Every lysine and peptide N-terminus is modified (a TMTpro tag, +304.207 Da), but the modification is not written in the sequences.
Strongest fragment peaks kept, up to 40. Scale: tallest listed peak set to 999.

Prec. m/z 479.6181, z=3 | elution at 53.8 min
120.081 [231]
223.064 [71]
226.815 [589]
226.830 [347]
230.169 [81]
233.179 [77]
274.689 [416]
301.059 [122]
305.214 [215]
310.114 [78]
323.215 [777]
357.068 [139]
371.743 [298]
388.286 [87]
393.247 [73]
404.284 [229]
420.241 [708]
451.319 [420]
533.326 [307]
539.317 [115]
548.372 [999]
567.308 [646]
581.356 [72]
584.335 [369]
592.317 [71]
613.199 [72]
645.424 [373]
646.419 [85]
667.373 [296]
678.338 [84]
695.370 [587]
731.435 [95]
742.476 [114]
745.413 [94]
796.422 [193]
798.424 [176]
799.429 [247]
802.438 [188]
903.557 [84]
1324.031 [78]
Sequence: DFQPPPK
Confidence: 99%
Mods: only the fixed ones
Error: +0.3 ppm
Bonds covered: 6 of 6
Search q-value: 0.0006
From protein: Ribosomal RNA small subunit methyltransferase A (rsmA, Q6MQ47)
Residues: 181-187
Fragment assignments:
imm F: 120.081
y2²⁺: 274.689
tag ion: 305.214
y3²⁺: 323.215
y4²⁺: 371.743
b1: 420.241
y1: 451.319
a2: 539.317
y2: 548.372
b2: 567.308
y3: 645.424
a3: 667.373
b3-NH3: 678.338
b3: 695.370
y4: 742.476

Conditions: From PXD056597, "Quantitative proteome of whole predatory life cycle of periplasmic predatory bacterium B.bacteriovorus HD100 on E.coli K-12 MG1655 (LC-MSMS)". The origin of the sample is Bdellovibrio bacteriovorus HD100. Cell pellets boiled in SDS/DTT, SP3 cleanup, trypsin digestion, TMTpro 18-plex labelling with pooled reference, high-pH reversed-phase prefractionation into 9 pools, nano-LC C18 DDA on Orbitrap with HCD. Sample conditions: strain: HD100 and K-12 MG1655; material: cell pellet; genotype: wild type; medium: Ca/HEPES buffer. Proteins were digested with trypsin. These spectra were measured on Orbitrap Fusion Lumos.